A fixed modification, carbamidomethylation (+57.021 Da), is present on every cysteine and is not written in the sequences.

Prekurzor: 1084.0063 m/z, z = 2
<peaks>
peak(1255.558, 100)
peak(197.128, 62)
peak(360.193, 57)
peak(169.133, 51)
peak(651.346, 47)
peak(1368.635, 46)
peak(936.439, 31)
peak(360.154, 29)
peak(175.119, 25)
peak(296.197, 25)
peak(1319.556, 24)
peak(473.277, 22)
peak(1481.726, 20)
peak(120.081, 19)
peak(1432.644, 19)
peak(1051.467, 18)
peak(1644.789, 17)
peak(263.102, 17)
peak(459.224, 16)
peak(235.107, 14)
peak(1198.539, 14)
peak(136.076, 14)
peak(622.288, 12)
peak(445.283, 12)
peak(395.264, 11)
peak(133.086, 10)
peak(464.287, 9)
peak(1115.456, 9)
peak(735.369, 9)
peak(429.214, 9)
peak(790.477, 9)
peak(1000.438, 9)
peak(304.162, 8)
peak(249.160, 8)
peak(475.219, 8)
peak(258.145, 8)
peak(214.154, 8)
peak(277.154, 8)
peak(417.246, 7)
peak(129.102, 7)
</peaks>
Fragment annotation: y1 175.119, y2 304.162, y3 417.246, y5 651.346, y8 1000.438, y9 1115.456, y11 1319.556, y12 1432.644, b2 263.102, b3 360.154, b4 459.224, b5 622.288, b6 735.369, y8-CH4SO 936.439, y9-CH4SO 1051.467, y10-CH4SO 1198.539, y11-CH4SO 1255.558, y12-CH4SO 1368.635, y13-CH4SO 1481.726, y14-CH4SO 1644.789, a2 235.107, internal-PVY 360.193, internal-PVYL 473.277, imm. F 120.081, imm. Y 136.076
Sequence: DFPVYLLGFDSM[Oxidation]DSFIER
Confidence: 99%
Could also be: none in contention
Molecular formula: C100H143N21O31S | Calculated mass: 2165.9980 Da | Mass error: +0.0 ppm | Share of listed intensity explained: 71% | Bonds covered: 12 of 17 | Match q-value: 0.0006

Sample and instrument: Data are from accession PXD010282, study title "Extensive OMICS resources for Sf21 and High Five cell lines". The study's record names Spodoptera frugiperda and Trichoplusia ni. The digesting enzyme was trypsin. Processing: isotope clusters collapsed and converted to charge 1; other peaks left as measured.